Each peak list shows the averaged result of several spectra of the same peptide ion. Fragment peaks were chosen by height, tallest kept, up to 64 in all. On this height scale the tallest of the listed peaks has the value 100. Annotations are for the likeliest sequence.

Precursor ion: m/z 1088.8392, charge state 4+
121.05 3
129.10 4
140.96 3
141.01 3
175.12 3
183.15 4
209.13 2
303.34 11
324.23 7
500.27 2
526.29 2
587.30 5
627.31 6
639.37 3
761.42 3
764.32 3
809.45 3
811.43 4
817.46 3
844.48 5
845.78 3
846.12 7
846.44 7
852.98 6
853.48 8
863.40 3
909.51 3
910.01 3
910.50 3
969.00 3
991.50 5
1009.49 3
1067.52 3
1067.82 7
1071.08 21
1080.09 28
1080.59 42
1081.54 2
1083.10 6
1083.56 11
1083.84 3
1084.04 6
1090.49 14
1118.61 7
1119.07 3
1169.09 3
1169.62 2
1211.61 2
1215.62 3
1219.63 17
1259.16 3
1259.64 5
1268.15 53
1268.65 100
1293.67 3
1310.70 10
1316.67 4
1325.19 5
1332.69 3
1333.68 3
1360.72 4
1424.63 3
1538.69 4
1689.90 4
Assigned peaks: 175.12 is y1 | 1169.09 is y21++ | 1219.63 is y22++ | 1268.15 is y23++ | 845.78 is y23+++ | 500.27 is b5 | 587.30 is b6 | 1211.61 is b12 | 1310.70 is b13 | 817.46 is b16++ | 852.98 is b17++ | 909.51 is b18++ | 1259.16 is y23-H2O++ | 1259.64 is y23-NH3++ | 1293.67 is b13-NH3 | 844.48 is b17-NH3++ | 324.23 is int. PIL | 846.12 is y23+++ isotope | 853.48 is b17++ isotope | 910.01 is b18++ isotope | 910.50 is b18++ 2nd isotope | 1268.65 is y23++ isotope
Proposed peptide: SLEGLSPTNKPSVPILAIPTTAGTAAEVTINYVITDEEKRR
Reliability: 0.90
Mods: none; Formula: C191H319N51O64; Calculated monoisotopic mass: 4351.3275 Da; Share of listed intensity explained: 49%; Taxon: Escherichia coli

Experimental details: Organism: Escherichia coli. Fragmentation method: HCD.